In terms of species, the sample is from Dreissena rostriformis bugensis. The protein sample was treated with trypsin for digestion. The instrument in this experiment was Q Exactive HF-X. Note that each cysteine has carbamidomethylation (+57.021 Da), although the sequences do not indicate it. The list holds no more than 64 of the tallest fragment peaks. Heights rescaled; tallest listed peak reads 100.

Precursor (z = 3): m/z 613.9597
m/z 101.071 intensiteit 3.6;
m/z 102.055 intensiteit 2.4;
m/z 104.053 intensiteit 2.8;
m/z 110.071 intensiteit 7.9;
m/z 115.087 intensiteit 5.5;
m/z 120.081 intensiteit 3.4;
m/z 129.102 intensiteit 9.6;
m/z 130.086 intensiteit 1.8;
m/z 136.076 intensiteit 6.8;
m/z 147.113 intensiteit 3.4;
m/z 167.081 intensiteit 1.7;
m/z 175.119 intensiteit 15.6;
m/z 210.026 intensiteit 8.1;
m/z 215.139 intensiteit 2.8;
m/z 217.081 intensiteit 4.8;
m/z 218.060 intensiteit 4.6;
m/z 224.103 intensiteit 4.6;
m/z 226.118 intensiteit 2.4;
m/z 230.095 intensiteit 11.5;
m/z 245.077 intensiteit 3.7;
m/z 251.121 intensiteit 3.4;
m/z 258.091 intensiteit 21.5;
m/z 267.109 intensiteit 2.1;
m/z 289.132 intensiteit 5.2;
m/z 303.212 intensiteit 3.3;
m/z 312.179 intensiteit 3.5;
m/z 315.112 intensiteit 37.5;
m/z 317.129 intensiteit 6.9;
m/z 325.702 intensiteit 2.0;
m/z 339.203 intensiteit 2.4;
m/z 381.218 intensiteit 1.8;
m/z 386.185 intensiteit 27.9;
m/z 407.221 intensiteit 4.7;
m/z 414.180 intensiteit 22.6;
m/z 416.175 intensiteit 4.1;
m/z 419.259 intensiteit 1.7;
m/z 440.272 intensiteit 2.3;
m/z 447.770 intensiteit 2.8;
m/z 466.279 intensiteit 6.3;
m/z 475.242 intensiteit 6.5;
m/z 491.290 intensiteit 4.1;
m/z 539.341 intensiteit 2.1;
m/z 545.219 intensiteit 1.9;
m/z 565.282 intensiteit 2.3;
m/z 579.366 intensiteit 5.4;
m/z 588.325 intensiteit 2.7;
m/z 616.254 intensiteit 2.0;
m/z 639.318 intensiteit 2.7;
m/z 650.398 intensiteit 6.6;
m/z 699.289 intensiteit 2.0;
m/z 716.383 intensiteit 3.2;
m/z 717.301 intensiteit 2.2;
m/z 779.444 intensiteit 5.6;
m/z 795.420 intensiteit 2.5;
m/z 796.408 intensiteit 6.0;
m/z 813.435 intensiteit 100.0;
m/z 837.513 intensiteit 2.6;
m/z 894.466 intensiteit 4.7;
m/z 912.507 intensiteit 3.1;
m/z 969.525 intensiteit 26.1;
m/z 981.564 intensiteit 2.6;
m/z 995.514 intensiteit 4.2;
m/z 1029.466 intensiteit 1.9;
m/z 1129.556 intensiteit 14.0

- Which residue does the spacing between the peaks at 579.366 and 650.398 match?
  Subtraction gives 71.032, which matches the residue mass of alanine (A) (71.037).

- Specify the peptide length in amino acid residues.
  Residues: 15.

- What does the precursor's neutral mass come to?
  It comes to 1838.857 Da, via (m/z − 1.00728) × 3.

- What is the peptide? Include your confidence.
  MFHEATQTDEALYKR - high, 99%

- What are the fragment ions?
  101.071 Q immonium; 102.055 E immonium; 104.053 M immonium; 110.071 H immonium; 120.081 F immonium; 136.076 Y immonium; 175.119 y1; 251.121 a2; 303.212 y2; 325.702 y5++; 381.218 y6-H2O++; 414.180 b7-H2O++; 416.175 b3; 466.279 y3; 545.219 b4; 579.366 y4; 616.254 b5; 650.398 y5; 699.289 b6-H2O; 717.301 b6; 779.444 y6; 894.466 y7; 995.514 y8
Another precursor seems to contribute: PCGVPQIYHR, charge 2, m/z 613.81; its peaks: 258.091 b2; 312.179 y2; 315.112 b3; 475.242 y3; 588.325 y4; 716.383 y5; 813.435 y6; 912.507 y7; 969.525 y8; 1129.556 y9